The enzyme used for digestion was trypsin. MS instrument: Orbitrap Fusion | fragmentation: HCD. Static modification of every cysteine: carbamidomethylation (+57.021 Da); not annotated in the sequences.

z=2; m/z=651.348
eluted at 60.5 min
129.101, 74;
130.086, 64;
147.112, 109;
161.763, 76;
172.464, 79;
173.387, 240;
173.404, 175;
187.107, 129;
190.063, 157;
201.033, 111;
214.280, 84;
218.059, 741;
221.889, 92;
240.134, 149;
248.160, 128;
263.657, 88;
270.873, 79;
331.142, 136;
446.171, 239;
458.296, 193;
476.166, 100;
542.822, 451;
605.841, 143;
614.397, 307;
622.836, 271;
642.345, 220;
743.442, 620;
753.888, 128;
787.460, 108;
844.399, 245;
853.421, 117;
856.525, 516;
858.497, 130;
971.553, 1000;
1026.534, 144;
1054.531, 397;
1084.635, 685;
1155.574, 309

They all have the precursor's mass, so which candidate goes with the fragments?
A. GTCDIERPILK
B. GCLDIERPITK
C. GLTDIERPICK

B - GCLDIERPITK. Matched b and y ion counts: 3 for A, 16 for B and 3 for C.

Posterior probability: 99%
Matched peaks: 129.101 y1-H2O | 130.086 y1-NH3 | 147.112 y1 | 190.063 a2 | 218.059 b2 | 248.160 y2 | 331.142 b3 | 446.171 b4 | 458.296 y4 | 542.822 y9²⁺ | 614.397 y5 | 622.836 y10²⁺ | 642.345 parent-H2O²⁺ | 743.442 y6 | 844.399 b7 | 856.525 y7 | 971.553 y8 | 1026.534 a9 | 1054.531 b9 | 1084.635 y9 | 1155.574 b10